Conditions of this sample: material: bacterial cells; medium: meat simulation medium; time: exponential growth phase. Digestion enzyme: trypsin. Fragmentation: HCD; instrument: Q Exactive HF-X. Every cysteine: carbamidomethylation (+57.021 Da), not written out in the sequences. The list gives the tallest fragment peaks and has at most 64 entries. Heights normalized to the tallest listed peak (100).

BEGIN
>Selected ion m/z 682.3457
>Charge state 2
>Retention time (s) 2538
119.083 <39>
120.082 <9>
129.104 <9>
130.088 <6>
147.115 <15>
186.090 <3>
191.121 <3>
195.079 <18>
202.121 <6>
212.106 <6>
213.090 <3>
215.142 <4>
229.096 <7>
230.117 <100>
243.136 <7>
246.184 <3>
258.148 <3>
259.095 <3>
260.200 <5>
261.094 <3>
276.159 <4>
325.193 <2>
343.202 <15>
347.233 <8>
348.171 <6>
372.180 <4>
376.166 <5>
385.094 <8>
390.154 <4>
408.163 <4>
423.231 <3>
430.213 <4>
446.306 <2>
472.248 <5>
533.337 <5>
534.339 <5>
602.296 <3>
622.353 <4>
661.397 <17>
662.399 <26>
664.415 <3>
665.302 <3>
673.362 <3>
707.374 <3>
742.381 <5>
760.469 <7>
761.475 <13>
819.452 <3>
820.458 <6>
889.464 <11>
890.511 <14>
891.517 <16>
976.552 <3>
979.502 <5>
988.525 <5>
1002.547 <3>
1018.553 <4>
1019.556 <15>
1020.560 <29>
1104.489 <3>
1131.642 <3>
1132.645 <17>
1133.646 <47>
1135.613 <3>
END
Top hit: GGNFVFHDTELK (prob. 0.90)
PTMs: none | Monoisotopic mass: 1362.6568 Da | Error: +14.7 ppm | Intensity explained: 12% | Backbone bonds with an ion: 5 of 11 | Protein match: PF03932 family protein CutC (cutC, A0AAW9JT84) | Location: 65-76 | Protein's organism: Carnobacterium maltaromaticum | Neutral mass: 1362.677 Da
Annotated peaks: 147.115 is y1 | 120.082 is imm(F) | 129.104 is y1-H2O | 229.096 is b3 | 130.088 is y1-NH3 | 348.171 is a4 | 376.166 is b4 | 742.381 is y6 | 988.525 is y8 | 260.200 is y2 | 1104.489 is b10